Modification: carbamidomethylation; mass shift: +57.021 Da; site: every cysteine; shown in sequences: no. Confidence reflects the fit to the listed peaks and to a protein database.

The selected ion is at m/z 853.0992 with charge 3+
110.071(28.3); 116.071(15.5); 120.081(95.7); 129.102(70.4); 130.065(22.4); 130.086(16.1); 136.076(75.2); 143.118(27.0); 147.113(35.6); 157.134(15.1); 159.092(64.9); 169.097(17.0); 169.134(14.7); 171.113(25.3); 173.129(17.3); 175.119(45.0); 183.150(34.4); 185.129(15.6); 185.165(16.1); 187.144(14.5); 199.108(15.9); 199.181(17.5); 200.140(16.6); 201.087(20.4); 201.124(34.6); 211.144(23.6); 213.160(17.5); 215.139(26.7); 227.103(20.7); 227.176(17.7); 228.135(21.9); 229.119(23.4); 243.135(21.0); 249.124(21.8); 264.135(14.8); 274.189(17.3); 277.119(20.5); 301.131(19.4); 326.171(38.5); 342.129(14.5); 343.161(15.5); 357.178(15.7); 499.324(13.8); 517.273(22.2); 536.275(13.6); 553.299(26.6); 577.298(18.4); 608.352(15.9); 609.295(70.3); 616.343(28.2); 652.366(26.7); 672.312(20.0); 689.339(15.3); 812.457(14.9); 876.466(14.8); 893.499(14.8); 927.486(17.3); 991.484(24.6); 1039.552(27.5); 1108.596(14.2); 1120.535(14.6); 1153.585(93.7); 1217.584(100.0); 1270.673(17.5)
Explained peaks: imm F 120.08 | a2+ 143.12 | imm W 159.09 | b2+ 171.11 | y1+ 175.12 | y2+ 274.19 | PID internal 326.17 | PED internal 342.13 | DLN internal 343.16 | y4+ 517.27 | PIDLN internal 553.30 | y10-CH4SO++ 577.30 | y10++ 609.30 | y5+ 616.34 | PIDLNV internal 652.37 | b6-NH3+ 672.31 | b6+ 689.34 | y7+ 876.47 | y8-CH4SO+ 927.49 | y8+ 991.48 | y9+ 1120.54 | y10-CH4SO+ 1153.59 | y10+ 1217.58
Potential peptides:
* GIWNFAPIDLNVPEDM[Oxidation]IVENVR [probable]
Modifications: oxidation on M16; Chemical formula: C115H177N29O35S; Theoretical neutral mass: 2556.2683 Da; Mass error: +2.9 ppm; Backbone bonds with an ion: 10 of 21; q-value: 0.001

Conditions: Digestion was done with trypsin. Instrument: Orbitrap Exploris 480; fragmentation: HCD.